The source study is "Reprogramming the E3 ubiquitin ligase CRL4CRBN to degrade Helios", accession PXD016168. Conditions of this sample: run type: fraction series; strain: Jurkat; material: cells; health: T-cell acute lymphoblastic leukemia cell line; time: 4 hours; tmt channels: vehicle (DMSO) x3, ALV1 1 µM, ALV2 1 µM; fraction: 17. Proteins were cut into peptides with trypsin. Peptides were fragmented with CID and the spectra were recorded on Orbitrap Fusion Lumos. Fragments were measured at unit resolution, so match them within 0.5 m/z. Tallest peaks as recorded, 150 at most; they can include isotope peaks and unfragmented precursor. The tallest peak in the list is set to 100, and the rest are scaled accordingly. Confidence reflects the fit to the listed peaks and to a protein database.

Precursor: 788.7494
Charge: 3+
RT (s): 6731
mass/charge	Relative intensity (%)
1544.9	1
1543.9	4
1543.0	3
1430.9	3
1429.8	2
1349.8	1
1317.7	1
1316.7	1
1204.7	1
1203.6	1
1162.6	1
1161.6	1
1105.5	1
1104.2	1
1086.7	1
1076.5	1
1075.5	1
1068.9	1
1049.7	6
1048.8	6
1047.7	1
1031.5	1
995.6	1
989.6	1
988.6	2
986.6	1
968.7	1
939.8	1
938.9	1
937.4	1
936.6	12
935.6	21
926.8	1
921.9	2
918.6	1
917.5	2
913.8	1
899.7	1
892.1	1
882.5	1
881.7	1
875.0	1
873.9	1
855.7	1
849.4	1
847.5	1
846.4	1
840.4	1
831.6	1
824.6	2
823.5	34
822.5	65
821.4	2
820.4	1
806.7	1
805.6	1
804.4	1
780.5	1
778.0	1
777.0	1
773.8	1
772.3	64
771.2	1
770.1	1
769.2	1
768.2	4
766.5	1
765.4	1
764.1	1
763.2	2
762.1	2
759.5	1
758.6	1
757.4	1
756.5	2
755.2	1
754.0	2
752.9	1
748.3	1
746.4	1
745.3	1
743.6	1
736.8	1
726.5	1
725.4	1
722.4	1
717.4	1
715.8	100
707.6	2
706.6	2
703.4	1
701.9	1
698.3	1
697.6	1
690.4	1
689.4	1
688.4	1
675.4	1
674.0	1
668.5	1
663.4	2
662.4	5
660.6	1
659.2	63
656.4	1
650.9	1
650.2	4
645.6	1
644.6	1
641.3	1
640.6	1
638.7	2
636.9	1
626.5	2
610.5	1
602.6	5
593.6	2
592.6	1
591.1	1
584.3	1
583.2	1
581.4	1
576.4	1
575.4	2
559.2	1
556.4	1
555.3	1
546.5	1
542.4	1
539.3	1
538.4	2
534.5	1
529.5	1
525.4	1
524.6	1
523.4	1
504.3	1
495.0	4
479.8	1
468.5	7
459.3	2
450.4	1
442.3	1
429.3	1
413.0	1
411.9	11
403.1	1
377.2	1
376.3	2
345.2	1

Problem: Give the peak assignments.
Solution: y1 +K[+229.1629] (376.3) | y5 (822.5) | y5++ (411.9) | y6 +L (935.6) | y6++ (468.5) | y7 +I (1048.8) | b3 +[+229.1629]-NC[+57.0215]A (575.4) | b4 +S (662.4) | b8 (988.6) | b8++ (495.0) | b10++ +SQ (602.6) | b11++ +L (659.2) | b12++ +I (715.8) | b13 +L (1543.0) | b13++ (772.3) | y11-NH3 (1430.9) | b11-H2O++ (650.2) | b12-H2O++ (706.6) | b13-H2O++ (763.2) | y1 13C (377.2) | b4 13C (663.4) | y5 13C (823.5) | y6 13C (936.6) | b8 13C (989.6)

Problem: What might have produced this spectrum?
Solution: [+229.1629]-NC[+57.0215]ASPSAASQLILPDSM[+15.9949]K[+229.1629] (secure)